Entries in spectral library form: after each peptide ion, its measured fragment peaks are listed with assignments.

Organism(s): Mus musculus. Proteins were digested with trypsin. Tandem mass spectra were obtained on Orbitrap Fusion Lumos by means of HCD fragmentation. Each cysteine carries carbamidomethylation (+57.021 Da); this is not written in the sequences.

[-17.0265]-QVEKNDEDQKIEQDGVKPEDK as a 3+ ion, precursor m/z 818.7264
    166.871 <6>
    173.128 <17>
    178.229 <9>
    178.244 <7>
    183.112 <15> <a2>
    218.577 <8>
    240.134 <47> <int EK-H2O>
    245.077 <8> <int DE>
    258.143 <8> <int EK>
    262.140 <30> <y2>
    342.131 <14> <int PED>
    355.164 <10>
    468.247 <9> <b4>
    470.223 <18> <y4-H2O>
    488.236 <100> <y4>
    520.648 <8>
    616.335 <21> <y5>
    656.309 <13>
    697.315 <21> <b6>
    761.899 <14>
    770.395 <21>
    770.908 <21>
    772.428 <17> <y7>
    887.445 <18> <y8>
    924.394 <8>
    941.388 <26> <b8>
    998.471 <16> <y9-NH3>
    1015.490 <11> <y9>
    1016.474 <11>
    1069.443 <25> <b9>
    1086.478 <10>
    1087.469 <13>
    1144.536 <16> <y10>
    1197.523 <16> <b10>
    1198.547 <11>
    1257.628 <16> <y11>
Confidence: 99%